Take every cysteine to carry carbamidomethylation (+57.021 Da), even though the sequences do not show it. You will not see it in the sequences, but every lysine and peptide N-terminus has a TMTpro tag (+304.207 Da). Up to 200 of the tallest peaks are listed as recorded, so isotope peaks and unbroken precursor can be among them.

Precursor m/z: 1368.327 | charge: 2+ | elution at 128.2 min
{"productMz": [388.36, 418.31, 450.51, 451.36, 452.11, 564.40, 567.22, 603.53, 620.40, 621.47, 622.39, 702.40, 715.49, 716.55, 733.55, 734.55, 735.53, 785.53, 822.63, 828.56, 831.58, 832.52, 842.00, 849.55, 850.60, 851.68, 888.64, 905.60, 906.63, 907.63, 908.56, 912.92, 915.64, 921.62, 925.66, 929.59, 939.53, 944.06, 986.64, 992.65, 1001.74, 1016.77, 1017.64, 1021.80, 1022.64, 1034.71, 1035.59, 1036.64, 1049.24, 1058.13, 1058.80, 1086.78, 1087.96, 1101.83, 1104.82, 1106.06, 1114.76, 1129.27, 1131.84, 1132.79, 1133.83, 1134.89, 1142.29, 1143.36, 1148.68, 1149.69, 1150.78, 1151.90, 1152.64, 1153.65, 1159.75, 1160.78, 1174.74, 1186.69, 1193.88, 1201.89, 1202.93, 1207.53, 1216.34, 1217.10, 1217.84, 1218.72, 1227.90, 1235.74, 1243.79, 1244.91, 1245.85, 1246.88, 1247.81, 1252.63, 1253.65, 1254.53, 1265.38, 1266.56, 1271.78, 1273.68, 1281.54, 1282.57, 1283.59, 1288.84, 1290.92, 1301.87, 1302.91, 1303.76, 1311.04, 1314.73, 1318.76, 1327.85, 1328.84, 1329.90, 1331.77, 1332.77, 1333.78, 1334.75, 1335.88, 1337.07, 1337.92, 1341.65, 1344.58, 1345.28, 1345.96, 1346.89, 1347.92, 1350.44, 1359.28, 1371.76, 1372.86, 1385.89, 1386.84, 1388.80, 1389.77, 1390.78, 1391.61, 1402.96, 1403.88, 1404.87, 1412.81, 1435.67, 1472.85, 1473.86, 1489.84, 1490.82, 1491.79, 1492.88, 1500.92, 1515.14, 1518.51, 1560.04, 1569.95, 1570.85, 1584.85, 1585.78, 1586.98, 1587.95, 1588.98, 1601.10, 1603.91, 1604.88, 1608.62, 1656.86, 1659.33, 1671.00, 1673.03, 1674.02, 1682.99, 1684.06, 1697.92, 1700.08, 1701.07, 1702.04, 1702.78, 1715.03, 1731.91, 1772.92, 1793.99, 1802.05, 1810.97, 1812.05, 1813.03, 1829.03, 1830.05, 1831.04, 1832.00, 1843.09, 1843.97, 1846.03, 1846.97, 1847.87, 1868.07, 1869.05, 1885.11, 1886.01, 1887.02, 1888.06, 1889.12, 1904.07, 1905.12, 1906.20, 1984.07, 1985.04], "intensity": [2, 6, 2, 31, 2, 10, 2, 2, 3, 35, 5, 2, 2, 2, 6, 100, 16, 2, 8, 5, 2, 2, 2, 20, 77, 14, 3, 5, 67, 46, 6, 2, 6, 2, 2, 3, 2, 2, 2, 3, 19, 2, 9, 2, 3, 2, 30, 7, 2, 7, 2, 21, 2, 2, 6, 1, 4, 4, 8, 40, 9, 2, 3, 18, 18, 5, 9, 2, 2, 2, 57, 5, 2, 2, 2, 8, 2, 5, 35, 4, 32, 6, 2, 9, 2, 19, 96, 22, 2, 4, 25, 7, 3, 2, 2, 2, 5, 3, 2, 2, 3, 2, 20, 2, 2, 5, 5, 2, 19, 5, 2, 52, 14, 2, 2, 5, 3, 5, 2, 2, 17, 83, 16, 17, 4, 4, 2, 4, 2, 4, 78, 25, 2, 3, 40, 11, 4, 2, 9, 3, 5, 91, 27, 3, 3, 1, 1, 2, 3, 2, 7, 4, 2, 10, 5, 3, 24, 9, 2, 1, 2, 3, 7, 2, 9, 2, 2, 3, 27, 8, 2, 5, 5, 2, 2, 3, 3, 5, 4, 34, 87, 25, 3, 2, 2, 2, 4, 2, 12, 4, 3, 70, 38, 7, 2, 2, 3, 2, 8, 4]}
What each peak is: y1+ +K = 451.36, y2+ +L = 564.40, y3+ +G = 621.47, y4+ +L = 734.55, y5+ +D = 849.55, y6+ +G = 906.63, y7+ +E = 1035.59, y8+ +L = 1148.68, y9+ +S = 1235.74, y10+ +P = 1332.77, y11+ +G = 1389.77, y12+ +T = 1490.82, y13+ +I = 1603.91, y14+ +Q = 1731.91, y15+ +P = 1829.03, y16+ +G = 1886.01, y17++ +K = 1159.75, b1+ +L = 418.31, b2+ +K = 850.60, b5+ +GPQ = 1132.79, b6+ +I = 1245.85, b7+ +T = 1346.89, b8+ +G = 1403.88, b9+ +P = 1500.92, b10+ +S = 1587.95, b11+ +L = 1701.07, b12+ +E = 1830.05, b14++ +GD = 1001.74, b16++ +LG = 1086.78, b17++ +L = 1143.36, y5-H2O+ = 831.58, y6-H2O+ = 888.64, y7-H2O+ = 1017.64, y10-H2O+ = 1314.73, y11-H2O+ = 1371.76, y12-H2O+ = 1472.85, y14-NH3+ = 1715.03, y15-H2O+ = 1810.97, y16-H2O+ = 1868.07, y17-H2O++ = 1150.78, b5-H2O+ = 1114.76, b6-H2O+ = 1227.90, b7-H2O+ = 1328.84, b8-H2O+ = 1385.89, b10-H2O+ = 1569.95, b11-H2O+ = 1682.99, b14-H2O+ = 1984.07, a2+ = 822.63, a5+ = 1104.82, a6+ = 1217.84, a11+ = 1673.03, y3+ isotope = 622.39, y4+ isotope = 735.53, b2+ isotope = 851.68, y7+ isotope = 1036.64, b5+ isotope = 1133.83, y8+ isotope = 1149.69, b6+ isotope = 1246.88, y10+ isotope = 1333.78, b7+ isotope = 1347.92, y11+ isotope = 1390.78, b8+ isotope = 1404.87, y12+ isotope = 1491.79, b10+ isotope = 1588.98, y13+ isotope = 1604.88, b11+ isotope = 1702.04, b12+ isotope = 1831.04
Proposed sequence: LKGPQITGPSLEGDLGLK
Posterior probability: 99%
PTMs: only the fixed ones; Elemental formula: C105[13C]21H214N24[15N]6O35; Calculated mass: 2734.6415 Da; Intensity explained: 74%; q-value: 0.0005; Protein: Neuroblast differentiation-associated protein AHNAK (AHNAK, Q09666); Measured neutral mass: 2734.639 Da

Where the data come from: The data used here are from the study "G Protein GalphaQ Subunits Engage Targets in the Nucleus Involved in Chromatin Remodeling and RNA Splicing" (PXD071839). organism=Homo sapiens. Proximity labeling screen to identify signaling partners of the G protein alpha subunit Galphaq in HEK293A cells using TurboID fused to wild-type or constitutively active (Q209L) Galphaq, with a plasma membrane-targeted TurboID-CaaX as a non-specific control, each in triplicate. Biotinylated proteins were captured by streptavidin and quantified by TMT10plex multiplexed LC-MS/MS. Experimental condition: strain: HEK293A; material: cells; extract: streptavidin pulldown of biotinylated proteins; multiplexed conditions: Galphaq(Q209L)-TurboID, Galphaq(wild type)-TurboID, TurboID-CaaX control. The protein sample was treated with trypsin for digestion. Measured on Orbitrap Fusion (CID). MS2 resolution: low (0.5 m/z tolerance).